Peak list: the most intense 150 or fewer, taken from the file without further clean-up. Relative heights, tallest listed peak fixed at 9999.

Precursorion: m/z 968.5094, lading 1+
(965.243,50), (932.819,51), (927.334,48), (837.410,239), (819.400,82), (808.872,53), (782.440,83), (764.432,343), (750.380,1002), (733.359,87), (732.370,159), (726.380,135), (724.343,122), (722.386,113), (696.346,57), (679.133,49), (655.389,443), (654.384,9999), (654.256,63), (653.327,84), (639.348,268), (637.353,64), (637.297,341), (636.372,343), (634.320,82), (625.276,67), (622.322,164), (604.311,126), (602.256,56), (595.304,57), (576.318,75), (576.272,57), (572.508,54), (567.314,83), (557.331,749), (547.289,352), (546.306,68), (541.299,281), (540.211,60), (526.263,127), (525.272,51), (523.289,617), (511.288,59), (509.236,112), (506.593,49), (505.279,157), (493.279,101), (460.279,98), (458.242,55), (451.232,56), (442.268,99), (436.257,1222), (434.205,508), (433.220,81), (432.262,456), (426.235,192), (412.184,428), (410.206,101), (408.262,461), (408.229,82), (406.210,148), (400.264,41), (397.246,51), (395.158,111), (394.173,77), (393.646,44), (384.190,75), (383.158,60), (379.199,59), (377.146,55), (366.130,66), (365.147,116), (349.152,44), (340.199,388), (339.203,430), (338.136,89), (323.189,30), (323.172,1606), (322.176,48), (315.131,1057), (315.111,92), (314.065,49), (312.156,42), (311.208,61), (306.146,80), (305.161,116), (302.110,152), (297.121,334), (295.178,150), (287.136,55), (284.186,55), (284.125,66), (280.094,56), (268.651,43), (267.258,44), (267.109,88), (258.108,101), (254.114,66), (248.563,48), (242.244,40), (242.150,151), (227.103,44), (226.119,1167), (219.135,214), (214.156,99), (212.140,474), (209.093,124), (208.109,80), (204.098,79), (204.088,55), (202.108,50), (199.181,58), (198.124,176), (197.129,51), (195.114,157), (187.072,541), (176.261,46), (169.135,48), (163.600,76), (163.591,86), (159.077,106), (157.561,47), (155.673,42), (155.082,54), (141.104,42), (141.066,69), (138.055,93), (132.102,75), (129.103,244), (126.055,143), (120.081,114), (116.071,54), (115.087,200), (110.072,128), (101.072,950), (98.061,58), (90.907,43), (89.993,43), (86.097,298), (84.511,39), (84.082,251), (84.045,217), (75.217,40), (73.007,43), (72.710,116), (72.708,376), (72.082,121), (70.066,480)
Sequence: GEQPPQLSL
Est. probability: 99%
Lower-ranked matches: none close
Mods: none | Molecular formula: C42H69N11O15 | Error: +4.8 ppm | Explained intensity: 69% | Bond coverage: 7 of 8 | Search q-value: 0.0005 | Source protein: Phosphatidate phosphatase LPIN1 (LPIN1, Q14693) | Protein positions: 582-590
Assigned peaks: 70.066 (immonium P), 84.045 (immonium E-H2O), 86.097 (immonium L/I), 101.072 (immonium Q), 132.102 (y1), 159.077 (a2), 187.072 (b2), 195.114 (int PP), 198.124 (int QP-CO), 214.156 (int QL-CO), 219.135 (y2), 226.119 (int QP), 242.150 (int QL), 258.108 (int EQ), 287.136 (a3), 315.131 (b3), 323.172 (int QPP), 339.203 (int PQL), 384.190 (a4), 394.173 (b4-H2O), 395.158 (b4-NH3), 412.184 (b4), 426.235 (int PQLS), 436.257 (int PPQL), 442.268 (y4-H2O), 451.232 (int QPPQ), 460.279 (y4), 509.236 (b5), 523.289 (int PPQLS), 557.331 (y5), 636.372 (y6-H2O), 637.297 (b6), 637.353 (y6-NH3), 654.384 (y6), 655.389 (y6 isotope), 722.386 (a7), 732.370 (b7-H2O), 733.359 (b7-NH3), 750.380 (b7), 764.432 (y7-H2O), 782.440 (y7), 819.400 (b8-H2O), 837.410 (b8)

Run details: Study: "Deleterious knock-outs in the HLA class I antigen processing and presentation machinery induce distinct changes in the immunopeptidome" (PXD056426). The origin of the sample is Homo sapiens. The sample: strain: HAP1; material: cultured cells; extract: HLA class I immunopeptides (W6/32 immunoprecipitation). Protease: none. Spectra were acquired by HCD fragmentation; the instrument was Q Exactive HF.